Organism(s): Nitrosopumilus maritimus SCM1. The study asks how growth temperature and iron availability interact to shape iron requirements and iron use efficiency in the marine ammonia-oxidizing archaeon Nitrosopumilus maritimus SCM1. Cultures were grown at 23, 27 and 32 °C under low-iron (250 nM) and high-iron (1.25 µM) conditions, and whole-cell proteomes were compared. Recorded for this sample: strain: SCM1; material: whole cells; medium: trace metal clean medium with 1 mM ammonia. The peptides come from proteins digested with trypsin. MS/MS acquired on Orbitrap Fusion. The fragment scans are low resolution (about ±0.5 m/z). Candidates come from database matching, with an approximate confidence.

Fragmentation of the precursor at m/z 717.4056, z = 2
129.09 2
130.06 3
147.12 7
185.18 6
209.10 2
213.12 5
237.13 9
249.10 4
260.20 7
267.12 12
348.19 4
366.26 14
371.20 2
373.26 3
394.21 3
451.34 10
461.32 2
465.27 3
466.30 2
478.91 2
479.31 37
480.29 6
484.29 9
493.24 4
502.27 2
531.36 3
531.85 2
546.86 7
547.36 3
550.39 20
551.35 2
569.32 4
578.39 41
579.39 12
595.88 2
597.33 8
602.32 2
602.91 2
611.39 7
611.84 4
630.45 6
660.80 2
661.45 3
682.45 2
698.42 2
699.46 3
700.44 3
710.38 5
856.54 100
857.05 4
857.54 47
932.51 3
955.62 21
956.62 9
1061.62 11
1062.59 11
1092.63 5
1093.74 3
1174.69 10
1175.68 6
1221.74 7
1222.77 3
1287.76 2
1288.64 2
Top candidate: LVEHVPEGAEIIK
How sure: 99%
Not ruled out: n/a
Chemical formula: C65H108N16O20
Calculated monoisotopic mass: 1432.7926 Da
Matched intensity: 68%
Bond coverage: 9 of 12
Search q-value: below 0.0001
Source protein: Cytochrome c oxidase subunit II (Nmar_0183, A9A1V8)
Species: Nitrosopumilus maritimus
Neutral mass: 1432.797 Da
Stretches of unproven order: L1-V2, P6-E7, G8-A9
Matched peaks: {"856.54": "y8", "578.39": "b5", "479.31": "b4", "955.62": "y9", "550.39": "a5", "579.39": "b5 iso1", "1061.62": "b10", "451.34": "a4", "1174.69": "b11", "484.29": "y4-H2O", "956.62": "y9 iso1", "611.39": "y11++", "546.86": "y10++", "260.20": "y2", "147.12": "y1", "1221.74": "y11", "480.29": "b4 iso1", "630.45": "y6", "185.18": "a2", "1175.68": "b11 iso1", "1092.63": "y10", "213.12": "b2", "373.26": "y3", "130.06": "y1-NH3", "932.51": "b9", "1093.74": "y10 iso1", "1222.77": "y11 iso1", "531.36": "b10++", "129.09": "y1-H2O", "1287.76": "b12", "1288.64": "b12 iso1", "461.32": "b4-H2O"}